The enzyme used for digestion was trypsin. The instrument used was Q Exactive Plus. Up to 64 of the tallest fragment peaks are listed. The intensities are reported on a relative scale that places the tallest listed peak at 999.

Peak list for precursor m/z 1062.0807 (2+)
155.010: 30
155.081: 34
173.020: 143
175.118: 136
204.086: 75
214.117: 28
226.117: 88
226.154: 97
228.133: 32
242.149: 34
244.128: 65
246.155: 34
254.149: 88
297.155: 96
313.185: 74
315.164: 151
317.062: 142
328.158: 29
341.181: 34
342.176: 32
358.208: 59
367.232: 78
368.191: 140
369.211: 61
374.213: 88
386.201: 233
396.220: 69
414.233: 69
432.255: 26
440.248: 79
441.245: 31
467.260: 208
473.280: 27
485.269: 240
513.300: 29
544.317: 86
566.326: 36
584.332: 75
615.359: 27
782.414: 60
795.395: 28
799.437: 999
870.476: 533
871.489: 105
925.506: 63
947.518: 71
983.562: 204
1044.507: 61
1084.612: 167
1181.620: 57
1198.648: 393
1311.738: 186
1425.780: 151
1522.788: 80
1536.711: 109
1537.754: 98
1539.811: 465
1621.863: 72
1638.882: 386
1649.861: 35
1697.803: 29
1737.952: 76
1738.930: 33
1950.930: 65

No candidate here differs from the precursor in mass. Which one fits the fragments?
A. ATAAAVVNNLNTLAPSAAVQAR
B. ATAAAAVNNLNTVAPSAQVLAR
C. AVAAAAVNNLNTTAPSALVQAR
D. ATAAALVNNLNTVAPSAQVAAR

A
b and y ions matched to peaks: 22 for A, 6 for B, 8 for C and 10 for D.

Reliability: near certain, 99%
Ions assigned:
- 155.08: b2-18
- 175.12: y1
- 214.12: int(VN)
- 226.12: b3-18
- 228.13: int(NL)
- 242.15: int(AAV)
- 244.13: b3
- 246.16: y2
- 297.16: b4-18
- 313.19: int(VVN)
- 315.16: b4
- 328.16: int(VNN)
- 342.18: int(NNL)
- 358.21: a5
- 368.19: b5-18
- 369.21: int(LAPS)
- 374.21: y3
- 386.20: b5
- 441.25: int(VNNL)
- 467.26: b6-18
- 473.28: y4
- 485.27: b6
- 544.32: y5
- 566.33: b7-18
- 584.33: b7
- 615.36: y6
- 782.41: y8-17
- 795.40: b9-17
- 799.44: y8
- 870.48: y9
- 925.51: b10
- 983.56: y10
- 1084.61: y11
- 1181.62: y12-17
- 1198.65: y12
- 1311.74: y13
- 1425.78: y14
- 1522.79: y15-17
- 1539.81: y15
- 1621.86: y16-17
- 1638.88: y16
- 1737.95: y17